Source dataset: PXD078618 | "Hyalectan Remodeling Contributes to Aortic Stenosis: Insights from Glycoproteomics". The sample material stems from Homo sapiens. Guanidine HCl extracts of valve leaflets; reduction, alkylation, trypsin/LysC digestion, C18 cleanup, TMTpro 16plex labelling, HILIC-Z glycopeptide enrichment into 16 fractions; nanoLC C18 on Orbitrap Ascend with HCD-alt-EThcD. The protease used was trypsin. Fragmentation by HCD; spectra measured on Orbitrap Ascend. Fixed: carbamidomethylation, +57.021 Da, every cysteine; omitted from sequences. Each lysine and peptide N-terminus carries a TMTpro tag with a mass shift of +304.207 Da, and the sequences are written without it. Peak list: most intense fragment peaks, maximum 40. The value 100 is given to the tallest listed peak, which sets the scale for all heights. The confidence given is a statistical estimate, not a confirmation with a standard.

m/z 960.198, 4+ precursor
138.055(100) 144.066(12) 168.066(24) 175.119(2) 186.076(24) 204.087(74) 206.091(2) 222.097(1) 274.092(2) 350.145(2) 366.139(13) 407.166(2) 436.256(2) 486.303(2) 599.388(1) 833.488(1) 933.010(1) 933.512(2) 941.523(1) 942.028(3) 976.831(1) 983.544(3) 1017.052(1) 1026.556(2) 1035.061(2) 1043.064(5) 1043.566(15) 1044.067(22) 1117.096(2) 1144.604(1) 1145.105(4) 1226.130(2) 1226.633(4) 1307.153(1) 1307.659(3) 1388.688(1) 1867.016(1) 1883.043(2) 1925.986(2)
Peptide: MIENGSLSFLPTLR carrying about 1956 Da of N-glycan of unsettled composition, 90%
Measured neutral mass: 3836.763 Da
Interpreted peaks: {"175.119": "y1", "486.303": "y4", "599.388": "y5", "833.488": "y7", "436.256": "b1", "138.055": "oxonium HexNAc fragment", "144.066": "oxonium HexNAc fragment", "168.066": "oxonium HexNAc-2H2O", "186.076": "oxonium HexNAc-H2O", "204.087": "oxonium HexNAc", "366.139": "oxonium HexHexNAc", "941.523": "Y0^2", "1043.064": "Y1^2", "1144.604": "Y2^2"}